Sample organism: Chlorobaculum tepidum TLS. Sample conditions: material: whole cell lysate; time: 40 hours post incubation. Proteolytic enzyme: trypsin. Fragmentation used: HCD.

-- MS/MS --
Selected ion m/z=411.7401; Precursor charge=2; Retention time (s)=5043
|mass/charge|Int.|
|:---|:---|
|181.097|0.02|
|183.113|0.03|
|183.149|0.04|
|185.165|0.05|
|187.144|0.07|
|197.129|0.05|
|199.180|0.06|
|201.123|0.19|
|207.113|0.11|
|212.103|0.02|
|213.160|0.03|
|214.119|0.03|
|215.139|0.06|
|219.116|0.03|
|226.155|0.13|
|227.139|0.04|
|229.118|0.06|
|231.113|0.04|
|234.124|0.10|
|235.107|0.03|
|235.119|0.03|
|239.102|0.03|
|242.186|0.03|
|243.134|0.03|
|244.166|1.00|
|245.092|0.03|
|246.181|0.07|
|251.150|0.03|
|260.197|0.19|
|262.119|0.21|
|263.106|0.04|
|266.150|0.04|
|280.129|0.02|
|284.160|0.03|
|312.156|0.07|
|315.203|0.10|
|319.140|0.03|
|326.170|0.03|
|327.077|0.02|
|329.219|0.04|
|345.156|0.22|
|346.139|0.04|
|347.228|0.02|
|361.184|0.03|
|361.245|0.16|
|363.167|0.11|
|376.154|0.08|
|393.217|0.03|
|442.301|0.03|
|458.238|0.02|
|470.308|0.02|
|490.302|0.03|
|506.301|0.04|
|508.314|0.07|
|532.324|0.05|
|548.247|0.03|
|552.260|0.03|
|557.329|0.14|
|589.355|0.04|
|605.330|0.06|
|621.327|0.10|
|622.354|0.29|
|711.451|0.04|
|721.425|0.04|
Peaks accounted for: 260.197 y2 +LK, 361.245 y3 +T, 508.314 y4 +F, 622.354 y5 +N, 721.425 y6 +V, 201.123 b2 +TV, 242.186 y2-H2O, 490.302 y4-H2O, 605.330 y5-NH3, 183.113 b2-H2O, 345.156 internal-NFT-H2O, 361.184 internal-VNF, 363.167 internal-NFT
Candidate sequences:
1) TVNFTLK (99%)
Mods: none | Formula: C38H63N9O11 | Species: Chlorobaculum tepidum | Precursor neutral mass: 821.466 Da | Order not shown by the fragments: L6-K7